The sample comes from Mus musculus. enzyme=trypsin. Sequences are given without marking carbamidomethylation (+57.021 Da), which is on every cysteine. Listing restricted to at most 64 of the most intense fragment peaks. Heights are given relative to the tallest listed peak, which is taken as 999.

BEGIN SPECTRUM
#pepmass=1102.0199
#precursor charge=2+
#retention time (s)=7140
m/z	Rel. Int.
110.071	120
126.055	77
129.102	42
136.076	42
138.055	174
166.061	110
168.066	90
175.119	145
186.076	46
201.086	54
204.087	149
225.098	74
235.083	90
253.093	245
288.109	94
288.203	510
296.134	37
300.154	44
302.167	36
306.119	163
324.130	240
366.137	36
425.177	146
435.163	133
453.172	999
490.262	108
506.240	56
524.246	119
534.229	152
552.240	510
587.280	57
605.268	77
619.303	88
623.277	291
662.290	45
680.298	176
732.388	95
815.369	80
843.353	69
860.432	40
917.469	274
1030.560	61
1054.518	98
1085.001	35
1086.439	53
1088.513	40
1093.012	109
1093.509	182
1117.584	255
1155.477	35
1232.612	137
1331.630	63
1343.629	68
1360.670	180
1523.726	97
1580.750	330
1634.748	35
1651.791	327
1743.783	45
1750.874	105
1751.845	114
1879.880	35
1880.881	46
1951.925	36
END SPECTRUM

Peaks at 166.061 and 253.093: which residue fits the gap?
Subtraction gives 87.032, which matches the residue mass of serine (S) (87.032).

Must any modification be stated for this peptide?
Yes, report formylation on the N-terminus.

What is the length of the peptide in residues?
It contains 20 residues.

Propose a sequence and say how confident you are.
[+27.9949]-HSAEVAGYQDSIGQLESDLR
Assignment confidence: strong

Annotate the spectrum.
- 175.12: y1+
- 288.20: y2+
- 490.26: y4+
- 619.30: y5+
- 732.39: y6+
- 917.47: y8+
- 1030.56: y9+
- 1117.58: y10+
- 1232.61: y11+
- 1360.67: y12+
- 1523.73: y13+
- 1580.75: y14+
- 1651.79: y15+
- 166.06: b1+
- 253.09: b2+
- 324.13: b3+
- 453.17: b4+
- 552.24: b5+
- 623.28: b6+
- 680.30: b7+
- 1086.44: b10+
- 235.08: b2-H2O+
- 306.12: b3-H2O+
- 435.16: b4-H2O+
- 534.23: b5-H2O+
- 605.27: b6-H2O+
- 662.29: b7-H2O+
- 1155.48: b11-H2O+
- 225.10: a2+
- 296.13: a3+
- 425.18: a4+
- 524.25: a5+
- 1093.01: parent-H2O++
- 1093.51: parent-NH3++
- 201.09: int. AE
- 300.15: int. AEV
- 110.07: H immonium
- 136.08: Y immonium